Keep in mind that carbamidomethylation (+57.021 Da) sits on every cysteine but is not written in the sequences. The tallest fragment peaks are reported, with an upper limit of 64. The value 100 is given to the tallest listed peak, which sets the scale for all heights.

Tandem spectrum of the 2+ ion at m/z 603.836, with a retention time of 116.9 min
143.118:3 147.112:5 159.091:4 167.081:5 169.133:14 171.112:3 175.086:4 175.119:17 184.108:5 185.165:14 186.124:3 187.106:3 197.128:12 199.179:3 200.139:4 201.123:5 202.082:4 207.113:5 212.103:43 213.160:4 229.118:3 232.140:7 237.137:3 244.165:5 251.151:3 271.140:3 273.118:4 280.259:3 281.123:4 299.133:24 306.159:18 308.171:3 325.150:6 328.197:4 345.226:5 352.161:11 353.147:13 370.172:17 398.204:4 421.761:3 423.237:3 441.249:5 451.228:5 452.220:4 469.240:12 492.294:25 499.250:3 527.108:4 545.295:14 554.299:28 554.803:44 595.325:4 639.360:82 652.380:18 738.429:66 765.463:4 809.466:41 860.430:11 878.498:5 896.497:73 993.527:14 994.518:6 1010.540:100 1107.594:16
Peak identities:
143.118  internal AV-CO
169.133  a2
171.112  internal AV
175.119  y1
184.108  internal PN-CO
197.128  b2
202.082  internal NS
212.103  internal PN
232.140  y2
273.118  internal NSA
281.123  internal PNS-H2O
299.133  internal PNS
328.197  y3-NH3
345.226  y3
370.172  internal PNSA
398.204  b4
441.249  a5
451.228  b5-H2O
469.240  b5
492.294  y4
545.295  y10-H2O++
554.299  y10++
595.325  precursor-NH3++
639.360  y5
738.429  y6
809.466  y7
896.497  y8
1010.540  y9
1107.594  y10
Rank 1: VPNSAVFFLGR
Confidence in the match: confident, 99%
Alternatives: none
Modifications: none | Elemental formula: C57H87N15O14 | Theoretical neutral mass: 1205.6557 Da | Explained intensity: 72% | Bond coverage: 10 of 10 | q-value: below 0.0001 | Protein match: Transketolase (B9G79_02120, A0A1Z3N4N1) | Protein positions: 509-519 | Species: Bdellovibrio bacteriovorus | Order not fixed by the main ion series: none

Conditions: The sample: organism: Bdellovibrio bacteriovorus; material: cells; extract: whole cell extract; method: Q Exactive, HCD, 120 min gradient. Protease used: trypsin. Fragmentation | HCD.